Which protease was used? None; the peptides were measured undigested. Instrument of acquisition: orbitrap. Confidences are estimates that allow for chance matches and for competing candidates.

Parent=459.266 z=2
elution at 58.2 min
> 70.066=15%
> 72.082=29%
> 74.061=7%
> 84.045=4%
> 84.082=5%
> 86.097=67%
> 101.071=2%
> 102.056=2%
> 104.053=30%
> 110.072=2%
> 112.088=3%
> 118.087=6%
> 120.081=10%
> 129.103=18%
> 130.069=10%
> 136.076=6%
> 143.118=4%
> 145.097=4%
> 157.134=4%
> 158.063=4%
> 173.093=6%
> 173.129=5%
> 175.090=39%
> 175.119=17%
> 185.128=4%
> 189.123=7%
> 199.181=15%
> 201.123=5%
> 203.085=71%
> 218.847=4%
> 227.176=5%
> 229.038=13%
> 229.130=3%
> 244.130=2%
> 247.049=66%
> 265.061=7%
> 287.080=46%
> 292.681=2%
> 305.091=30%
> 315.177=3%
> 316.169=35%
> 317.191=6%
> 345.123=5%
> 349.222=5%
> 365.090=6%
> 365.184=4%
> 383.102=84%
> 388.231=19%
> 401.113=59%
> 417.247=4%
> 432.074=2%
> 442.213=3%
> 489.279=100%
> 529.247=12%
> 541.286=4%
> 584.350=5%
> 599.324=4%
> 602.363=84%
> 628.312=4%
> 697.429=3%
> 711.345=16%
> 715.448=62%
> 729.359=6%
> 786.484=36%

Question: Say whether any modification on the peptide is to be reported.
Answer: No, nothing to report.

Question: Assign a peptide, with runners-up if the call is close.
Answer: MALLTAAAR (99%)

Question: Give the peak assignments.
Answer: 489.279 = y5 | 602.363 = y6 | 203.085 = b2 | 86.097 = imm L/I | 715.448 = y7 | 175.090 = a2 | 786.484 = y8 | 316.169 = b3 | 104.053 = imm M | 388.231 = y4 | 175.119 = y1 | 199.181 = internal LL-CO | 74.061 = imm T | 173.093 = internal TA | 317.191 = y3 | 584.350 = y6-H2O | 349.222 = y7-H2O++ | 227.176 = internal LL | 145.097 = internal TA-CO | 185.128 = internal AL | 157.134 = internal AL-CO | 112.088 = imm R-NH3 | 229.130 = y2-NH3 | 244.130 = internal TAA | 292.681 = y6-H2O++

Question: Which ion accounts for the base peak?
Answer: The peak at m/z 489.279 is the ion y5, which here means the last 5 residues (TAAAR), charge 1+.

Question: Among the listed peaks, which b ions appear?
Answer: b2 and b3.

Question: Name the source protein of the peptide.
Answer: Citrate synthase, mitochondrial (CS, O75390), residues 1 to 9.